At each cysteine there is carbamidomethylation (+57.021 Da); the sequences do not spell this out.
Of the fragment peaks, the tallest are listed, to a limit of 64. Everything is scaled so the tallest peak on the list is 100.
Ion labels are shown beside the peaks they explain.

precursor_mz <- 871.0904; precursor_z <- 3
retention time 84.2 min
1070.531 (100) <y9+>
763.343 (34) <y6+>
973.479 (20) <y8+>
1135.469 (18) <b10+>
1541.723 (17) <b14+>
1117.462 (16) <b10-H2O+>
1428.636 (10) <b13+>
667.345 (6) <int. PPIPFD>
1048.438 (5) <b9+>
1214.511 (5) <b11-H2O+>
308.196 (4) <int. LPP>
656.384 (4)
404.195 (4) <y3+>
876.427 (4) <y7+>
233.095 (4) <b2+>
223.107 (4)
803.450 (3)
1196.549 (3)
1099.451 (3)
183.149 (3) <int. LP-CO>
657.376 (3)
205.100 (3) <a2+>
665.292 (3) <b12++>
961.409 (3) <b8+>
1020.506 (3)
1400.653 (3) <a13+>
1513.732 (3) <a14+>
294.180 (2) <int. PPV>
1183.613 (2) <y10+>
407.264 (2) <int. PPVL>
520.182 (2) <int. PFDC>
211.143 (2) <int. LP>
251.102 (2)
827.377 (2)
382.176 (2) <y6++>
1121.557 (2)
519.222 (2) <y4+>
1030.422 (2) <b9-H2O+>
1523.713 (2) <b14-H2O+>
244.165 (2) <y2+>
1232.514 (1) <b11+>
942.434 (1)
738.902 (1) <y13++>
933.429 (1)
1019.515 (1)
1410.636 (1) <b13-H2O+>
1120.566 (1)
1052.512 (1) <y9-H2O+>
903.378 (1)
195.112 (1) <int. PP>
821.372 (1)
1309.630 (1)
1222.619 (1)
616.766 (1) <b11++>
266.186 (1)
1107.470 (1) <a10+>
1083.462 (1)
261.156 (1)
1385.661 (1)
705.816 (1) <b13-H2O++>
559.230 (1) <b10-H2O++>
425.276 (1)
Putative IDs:
  TMLSEFDHSSPPVLPPIPFDCPK, secure, 99%
Modified residues: only the fixed ones; Molecular formula: C119H179N27O35S2; Monoisotopic mass: 2610.2498 Da; Cleavages seen: 14 of 22; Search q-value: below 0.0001; Organism: Sordaria macrospora

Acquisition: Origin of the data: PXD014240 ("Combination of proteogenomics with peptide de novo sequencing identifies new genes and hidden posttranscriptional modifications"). Sampled organism(s): Sordaria macrospora. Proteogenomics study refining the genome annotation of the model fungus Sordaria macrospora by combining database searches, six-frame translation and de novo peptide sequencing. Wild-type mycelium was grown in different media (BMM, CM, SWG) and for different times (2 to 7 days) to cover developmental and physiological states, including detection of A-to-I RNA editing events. Sample conditions: strain: R19027 (wild type); genotype: wild type; genome: PRJNA391581; material: mycelium; time: 7 days; medium: BMM liquid medium; method: trypsin digestion, pH 8. Digestion: trypsin.